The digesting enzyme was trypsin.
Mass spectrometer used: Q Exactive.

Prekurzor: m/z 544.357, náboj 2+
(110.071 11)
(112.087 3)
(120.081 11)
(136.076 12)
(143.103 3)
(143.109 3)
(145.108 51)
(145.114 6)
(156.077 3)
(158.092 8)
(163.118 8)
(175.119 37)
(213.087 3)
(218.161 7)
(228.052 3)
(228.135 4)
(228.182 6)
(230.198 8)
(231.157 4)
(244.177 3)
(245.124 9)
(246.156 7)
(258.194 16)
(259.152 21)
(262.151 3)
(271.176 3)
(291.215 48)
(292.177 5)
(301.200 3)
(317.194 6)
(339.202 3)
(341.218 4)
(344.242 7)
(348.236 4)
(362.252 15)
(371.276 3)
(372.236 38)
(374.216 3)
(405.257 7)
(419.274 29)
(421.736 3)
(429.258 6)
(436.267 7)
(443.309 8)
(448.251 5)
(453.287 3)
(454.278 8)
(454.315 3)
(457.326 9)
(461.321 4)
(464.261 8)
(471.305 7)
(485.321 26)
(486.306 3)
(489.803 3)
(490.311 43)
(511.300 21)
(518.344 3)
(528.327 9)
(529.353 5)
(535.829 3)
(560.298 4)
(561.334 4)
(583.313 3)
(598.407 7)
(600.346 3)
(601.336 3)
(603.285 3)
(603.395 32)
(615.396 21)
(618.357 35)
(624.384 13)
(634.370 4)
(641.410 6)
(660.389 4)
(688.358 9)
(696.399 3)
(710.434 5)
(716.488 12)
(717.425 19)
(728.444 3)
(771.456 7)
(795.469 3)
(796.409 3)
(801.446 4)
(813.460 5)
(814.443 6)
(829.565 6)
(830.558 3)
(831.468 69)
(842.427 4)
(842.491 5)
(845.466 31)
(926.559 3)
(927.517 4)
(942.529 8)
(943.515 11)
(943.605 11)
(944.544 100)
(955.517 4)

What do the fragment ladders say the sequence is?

For the precursor at m/z 544.357 in charge state 2+, the neutral mass is 1086.699 Da.

y ions: C-terminus first, starting mass water plus a proton (19.018):
y1 291.215: +272.197 = K(+144.10)
y2 362.252: +71.037 = A
y3 419.274: +57.022 = G
y4 490.311: +71.037 = A
y5 603.395: +113.084 = L/I
y7 829.565: +226.170 = possibly L/I + L/I
Whole peptide (MH+) minus the last y ion: 258.14 = N with the terminal +144.10

For the b series, read from the N-terminus and start from a proton (1.007):
b1 259.152: +258.145 = N with the terminal +144.10
b2 372.236: +113.084 = L/I
b3 485.321: +113.085 = L/I
b4 598.407: +113.086 = L/I

The spectrum matches (itraq4)-NLLLAGAK(itraq4), whose calculated mass is 1086.700 Da. Caveat: nothing in these steps tells L from I.

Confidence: 99%
Assigned peaks:
mz,ion
291.215,y1
362.252,y2
419.274,y3
490.311,y4
603.395,y5
829.565,y7
259.152,b1
372.236,b2
485.321,b3
598.407,b4
231.157,a1
344.242,a2
457.326,a3
145.108,whole tag